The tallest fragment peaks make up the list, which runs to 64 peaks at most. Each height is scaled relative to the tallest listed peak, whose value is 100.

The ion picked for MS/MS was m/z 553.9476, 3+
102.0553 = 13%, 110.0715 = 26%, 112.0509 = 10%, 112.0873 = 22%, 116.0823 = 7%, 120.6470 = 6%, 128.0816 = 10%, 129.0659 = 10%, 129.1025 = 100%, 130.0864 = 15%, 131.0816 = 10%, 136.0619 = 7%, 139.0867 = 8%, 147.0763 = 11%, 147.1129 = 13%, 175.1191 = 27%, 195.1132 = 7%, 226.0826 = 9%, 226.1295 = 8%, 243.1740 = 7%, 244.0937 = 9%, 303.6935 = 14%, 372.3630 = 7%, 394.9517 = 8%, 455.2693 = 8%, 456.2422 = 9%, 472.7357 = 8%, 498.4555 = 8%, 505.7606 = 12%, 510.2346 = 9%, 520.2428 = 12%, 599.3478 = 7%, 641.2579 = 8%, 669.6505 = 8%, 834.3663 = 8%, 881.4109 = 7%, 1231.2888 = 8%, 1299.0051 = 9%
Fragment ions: -
First choice: unassigned
Precursor neutral mass: 1658.821 Da

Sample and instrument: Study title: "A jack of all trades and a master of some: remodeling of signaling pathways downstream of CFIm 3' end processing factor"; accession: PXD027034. The sample is from Homo sapiens. Sample details: material: cultured cells (cell line). The data come from Q Exactive HF.